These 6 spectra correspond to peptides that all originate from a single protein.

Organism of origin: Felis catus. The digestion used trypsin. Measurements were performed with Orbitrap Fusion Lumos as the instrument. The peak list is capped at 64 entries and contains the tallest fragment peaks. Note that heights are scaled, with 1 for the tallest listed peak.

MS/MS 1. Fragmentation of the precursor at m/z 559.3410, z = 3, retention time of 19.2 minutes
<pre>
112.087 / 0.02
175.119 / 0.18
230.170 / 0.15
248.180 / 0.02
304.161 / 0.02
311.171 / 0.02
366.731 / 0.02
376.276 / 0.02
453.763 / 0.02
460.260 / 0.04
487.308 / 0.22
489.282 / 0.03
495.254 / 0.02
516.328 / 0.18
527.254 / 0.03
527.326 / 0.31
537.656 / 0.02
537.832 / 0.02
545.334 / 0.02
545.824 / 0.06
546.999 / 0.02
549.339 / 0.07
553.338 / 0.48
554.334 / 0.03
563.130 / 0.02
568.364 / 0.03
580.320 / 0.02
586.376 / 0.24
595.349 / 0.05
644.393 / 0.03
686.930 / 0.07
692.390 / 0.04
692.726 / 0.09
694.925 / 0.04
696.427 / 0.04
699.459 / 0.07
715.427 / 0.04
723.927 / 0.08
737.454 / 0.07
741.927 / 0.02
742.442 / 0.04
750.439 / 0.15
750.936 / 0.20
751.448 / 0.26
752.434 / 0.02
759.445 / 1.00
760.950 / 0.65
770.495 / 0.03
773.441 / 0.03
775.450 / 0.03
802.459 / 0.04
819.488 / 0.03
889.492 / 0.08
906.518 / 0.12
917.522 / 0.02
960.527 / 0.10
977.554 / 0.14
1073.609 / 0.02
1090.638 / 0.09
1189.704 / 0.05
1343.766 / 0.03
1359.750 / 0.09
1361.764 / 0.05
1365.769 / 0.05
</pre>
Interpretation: EK(+229.16)VLASSAK(+229.16)ER
How sure: 99%
Peaks accounted for: {"imm. R-NH3": 112.087, "y1": 175.119, "cleaved tag": 230.170, "y2": 304.161, "y4^2+": 366.731, "y6^2+": 453.763, "b2": 487.308, "y7^2+": 489.282, "y10^3+": 516.328, "y8^2+": 545.824, "prec-H2O^3+": 553.338, "b3-H2O": 568.364, "b3": 586.376, "y3-NH3": 644.393, "b9^2+": 686.930, "b4": 699.459, "y4-NH3": 715.427, "b10-H2O^2+": 742.442, "b10^2+": 751.448, "b5": 770.495, "y5-NH3": 802.459, "y5": 819.488, "y6-NH3": 889.492, "y6": 906.518, "y7-NH3": 960.527, "y7": 977.554, "y8-NH3": 1073.609, "y8": 1090.638, "y9": 1189.704}

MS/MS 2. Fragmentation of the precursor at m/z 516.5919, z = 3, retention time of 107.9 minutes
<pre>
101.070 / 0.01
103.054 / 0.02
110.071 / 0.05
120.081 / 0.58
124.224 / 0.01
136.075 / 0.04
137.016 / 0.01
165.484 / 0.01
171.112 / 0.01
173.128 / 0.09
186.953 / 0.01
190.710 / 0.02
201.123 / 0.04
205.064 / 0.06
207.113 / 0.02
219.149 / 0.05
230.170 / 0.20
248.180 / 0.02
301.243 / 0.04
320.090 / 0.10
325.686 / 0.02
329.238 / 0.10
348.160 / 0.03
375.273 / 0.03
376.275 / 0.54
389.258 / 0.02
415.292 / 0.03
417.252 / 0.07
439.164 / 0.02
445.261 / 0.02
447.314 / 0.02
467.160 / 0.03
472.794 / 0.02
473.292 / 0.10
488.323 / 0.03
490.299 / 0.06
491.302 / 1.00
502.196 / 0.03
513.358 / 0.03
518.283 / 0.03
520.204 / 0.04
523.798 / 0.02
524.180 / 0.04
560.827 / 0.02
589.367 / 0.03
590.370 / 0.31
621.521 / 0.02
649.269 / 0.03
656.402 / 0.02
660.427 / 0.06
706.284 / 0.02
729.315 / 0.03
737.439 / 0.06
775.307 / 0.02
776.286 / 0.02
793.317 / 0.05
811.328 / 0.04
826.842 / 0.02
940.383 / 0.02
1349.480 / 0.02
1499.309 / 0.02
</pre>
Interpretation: TVM(+15.99)GDFGSFVDK(+229.16)
How sure: 99%
Peaks accounted for: {"imm. F": 120.081, "a2": 173.128, "b2": 201.123, "int(M(+15.99)G)": 205.064, "cleaved tag": 230.170, "int(M(+15.99)GD)": 320.090, "b3": 348.160, "y1": 376.275, "int(M(+15.99)GDF)": 467.160, "y2-H2O": 473.292, "y2": 491.302, "b5-H2O": 502.196, "b5": 520.204, "y3": 590.370, "b6-H2O": 649.269, "b7-H2O": 706.284, "y4": 737.439, "b8-H2O": 793.317, "b8": 811.328, "b9-H2O": 940.383}

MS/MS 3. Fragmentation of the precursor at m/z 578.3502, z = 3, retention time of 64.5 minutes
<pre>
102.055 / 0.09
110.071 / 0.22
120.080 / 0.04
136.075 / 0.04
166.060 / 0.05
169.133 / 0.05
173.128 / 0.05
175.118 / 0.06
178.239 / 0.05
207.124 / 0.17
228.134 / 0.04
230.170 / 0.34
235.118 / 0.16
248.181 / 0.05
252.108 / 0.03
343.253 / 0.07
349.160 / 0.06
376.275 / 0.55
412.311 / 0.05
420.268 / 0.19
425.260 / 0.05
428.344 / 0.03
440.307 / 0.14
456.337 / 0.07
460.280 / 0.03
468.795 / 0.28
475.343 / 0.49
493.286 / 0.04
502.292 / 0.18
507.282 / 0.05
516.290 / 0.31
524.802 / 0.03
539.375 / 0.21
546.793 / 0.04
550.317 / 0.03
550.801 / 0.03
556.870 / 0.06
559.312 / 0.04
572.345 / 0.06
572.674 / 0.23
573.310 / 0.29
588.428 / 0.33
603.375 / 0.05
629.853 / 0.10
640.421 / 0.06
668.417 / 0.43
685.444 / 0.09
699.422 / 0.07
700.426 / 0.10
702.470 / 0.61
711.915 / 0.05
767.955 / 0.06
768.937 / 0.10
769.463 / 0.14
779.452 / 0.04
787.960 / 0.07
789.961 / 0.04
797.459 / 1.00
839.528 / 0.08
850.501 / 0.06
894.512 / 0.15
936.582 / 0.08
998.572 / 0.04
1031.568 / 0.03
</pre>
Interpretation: (+229.16)-PLVEEPHNLVK(+229.16)
How sure: 99%
Peaks accounted for: {"imm. E": 102.055, "imm. H": 110.071, "int(PH-CO)": 207.124, "int(NL)": 228.134, "cleaved tag": 230.170, "int(PH)": 235.118, "int(HN)": 252.108, "int(PHN)": 349.160, "y1": 376.275, "a2": 412.311, "y5^2+": 420.268, "b2": 440.307, "y6-NH3^2+": 460.280, "y6^2+": 468.795, "y2": 475.343, "b7-H2O^2+": 507.282, "b7^2+": 516.290, "y7-NH3^2+": 524.802, "b3": 539.375, "prec-H2O^3+": 572.345, "prec-NH3^3+": 572.674, "b8^2+": 573.310, "y3": 588.428, "b9^2+": 629.853, "a4": 640.421, "b4": 668.417, "y4-NH3": 685.444, "y4": 702.470, "a5": 769.463, "b5-H2O": 779.452, "b5": 797.459, "y5": 839.528, "b6": 894.512, "y6": 936.582, "b7": 1031.568}

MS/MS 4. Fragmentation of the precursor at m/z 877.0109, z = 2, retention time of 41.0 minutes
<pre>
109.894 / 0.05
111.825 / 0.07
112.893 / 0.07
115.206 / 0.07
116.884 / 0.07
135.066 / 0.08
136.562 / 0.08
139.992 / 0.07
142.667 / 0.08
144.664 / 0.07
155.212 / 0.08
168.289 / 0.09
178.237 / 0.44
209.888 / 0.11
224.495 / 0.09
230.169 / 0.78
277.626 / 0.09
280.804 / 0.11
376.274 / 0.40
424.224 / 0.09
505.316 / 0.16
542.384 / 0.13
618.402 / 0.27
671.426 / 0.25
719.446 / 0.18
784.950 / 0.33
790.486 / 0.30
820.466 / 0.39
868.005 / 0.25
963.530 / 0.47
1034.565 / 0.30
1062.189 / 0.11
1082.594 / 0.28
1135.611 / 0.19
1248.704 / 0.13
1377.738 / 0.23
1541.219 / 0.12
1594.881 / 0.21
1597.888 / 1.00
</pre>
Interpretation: LAK(+229.16)EYEATLEK(+229.16)
How sure: 99%
Peaks accounted for: {"cleaved tag": 230.169, "y1": 376.274, "y2": 505.316, "b3": 542.384, "y3": 618.402, "b4": 671.426, "y4": 719.446, "y9^2+": 784.950, "y5": 790.486, "y10^2+": 820.466, "prec-H2O^2+": 868.005, "b6": 963.530, "b7": 1034.565, "y7": 1082.594, "b8": 1135.611, "b9": 1248.704, "b10": 1377.738}

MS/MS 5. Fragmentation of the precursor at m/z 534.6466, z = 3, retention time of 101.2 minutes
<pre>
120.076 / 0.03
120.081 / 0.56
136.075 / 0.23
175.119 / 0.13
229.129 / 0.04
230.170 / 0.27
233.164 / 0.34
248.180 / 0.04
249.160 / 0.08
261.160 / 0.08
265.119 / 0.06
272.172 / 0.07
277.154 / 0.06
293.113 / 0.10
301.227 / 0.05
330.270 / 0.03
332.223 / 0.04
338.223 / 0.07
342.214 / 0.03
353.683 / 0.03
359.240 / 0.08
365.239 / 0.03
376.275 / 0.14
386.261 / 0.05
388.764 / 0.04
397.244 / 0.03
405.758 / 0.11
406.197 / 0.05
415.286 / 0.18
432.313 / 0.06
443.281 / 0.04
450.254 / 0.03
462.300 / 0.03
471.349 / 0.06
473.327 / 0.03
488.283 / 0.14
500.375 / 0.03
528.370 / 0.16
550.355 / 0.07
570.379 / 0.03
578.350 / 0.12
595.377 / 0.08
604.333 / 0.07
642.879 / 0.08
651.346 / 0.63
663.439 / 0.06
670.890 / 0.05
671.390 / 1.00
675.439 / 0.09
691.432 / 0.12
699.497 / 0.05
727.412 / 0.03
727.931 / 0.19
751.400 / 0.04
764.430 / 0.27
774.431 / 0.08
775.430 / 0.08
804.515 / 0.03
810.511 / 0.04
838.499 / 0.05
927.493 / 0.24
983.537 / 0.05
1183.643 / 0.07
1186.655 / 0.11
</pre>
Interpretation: FLGK(+229.16)YLYEIAR
How sure: 99%
Peaks accounted for: {"imm. F": 120.081, "imm. Y": 136.075, "y1": 175.119, "y2-NH3": 229.129, "cleaved tag": 230.170, "a2": 233.164, "int(YL-CO)": 249.160, "b2": 261.160, "int(YE-CO)": 265.119, "int(YL)": 277.154, "int(YE)": 293.113, "b4^2+": 338.223, "y3-NH3": 342.214, "y3": 359.240, "int(LYE)": 406.197, "int(GK(+229.16))": 415.286, "y4": 488.283, "int(LGK(+229.16))": 528.370, "int(GK(+229.16)Y)": 578.350, "y8^2+": 642.879, "y5": 651.346, "y9^2+": 671.390, "b4": 675.439, "int(LGK(+229.16)Y)": 691.432, "y10^2+": 727.931, "y6": 764.430, "a5": 810.511, "b5": 838.499, "y7": 927.493}

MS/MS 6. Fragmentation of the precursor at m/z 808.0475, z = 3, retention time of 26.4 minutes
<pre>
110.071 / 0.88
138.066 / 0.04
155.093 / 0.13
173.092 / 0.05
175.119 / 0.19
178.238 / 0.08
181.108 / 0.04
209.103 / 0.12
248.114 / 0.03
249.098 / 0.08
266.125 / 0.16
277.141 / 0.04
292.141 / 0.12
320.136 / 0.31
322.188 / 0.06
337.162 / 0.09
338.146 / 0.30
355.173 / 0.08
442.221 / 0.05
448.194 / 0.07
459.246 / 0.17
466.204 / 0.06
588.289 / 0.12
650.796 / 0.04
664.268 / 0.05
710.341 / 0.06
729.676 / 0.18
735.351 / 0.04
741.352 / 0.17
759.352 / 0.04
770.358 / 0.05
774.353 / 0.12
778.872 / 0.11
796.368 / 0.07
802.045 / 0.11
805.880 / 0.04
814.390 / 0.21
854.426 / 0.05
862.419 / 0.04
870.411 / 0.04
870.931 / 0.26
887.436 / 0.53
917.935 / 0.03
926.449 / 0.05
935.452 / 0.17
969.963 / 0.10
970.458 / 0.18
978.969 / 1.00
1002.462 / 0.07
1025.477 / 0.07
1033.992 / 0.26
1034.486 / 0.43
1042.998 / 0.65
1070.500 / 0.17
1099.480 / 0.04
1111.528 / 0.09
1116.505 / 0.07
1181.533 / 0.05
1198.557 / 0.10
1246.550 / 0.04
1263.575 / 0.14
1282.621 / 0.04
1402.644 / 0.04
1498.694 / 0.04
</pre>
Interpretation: EAHQSEIAHRFNDLGEEHFR
How sure: 99%
Peaks accounted for: {"imm. H": 110.071, "a2": 173.092, "y1": 175.119, "int(AH-CO)": 181.108, "int(AH)": 209.103, "int(HQ)": 266.125, "b3-H2O": 320.136, "y2": 322.188, "int(AHQ)": 337.162, "b3": 338.146, "y3-NH3": 442.221, "b4-H2O": 448.194, "y3": 459.246, "b4": 466.204, "y4": 588.289, "b6-H2O": 664.268, "y11^2+": 710.341, "y18^3+": 741.352, "b13-H2O^2+": 759.352, "y12-NH3^2+": 770.358, "y6": 774.353, "y12^2+": 778.872, "prec-H2O^3+": 802.045, "y13-NH3^2+": 805.880, "y13^2+": 814.390, "y14-NH3^2+": 862.419, "y7-NH3": 870.411, "y14^2+": 870.931, "y7": 887.436, "b16^2+": 917.935, "y15-H2O^2+": 926.449, "y15^2+": 935.452, "y16-H2O^2+": 969.963, "y16-NH3^2+": 970.458, "y16^2+": 978.969, "y8": 1002.462, "y17-H2O^2+": 1033.992, "y17-NH3^2+": 1034.486, "y17^2+": 1042.998, "y9-NH3": 1099.480, "y18^2+": 1111.528, "y9": 1116.505, "y10-NH3": 1246.550, "y10": 1263.575}

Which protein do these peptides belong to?
Albumin (ALB, P49064).

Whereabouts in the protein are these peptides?
EAHQSEIAHRFNDLGEEHFR (25-44), FLGKYLYEIAR (158-168), EKVLASSAKER (211-221), LAKEYEATLEK (373-383), PLVEEPHNLVK (403-413), TVMGDFGSFVDK (570-581).

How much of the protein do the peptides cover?
76 of 608 residues, which is 12%.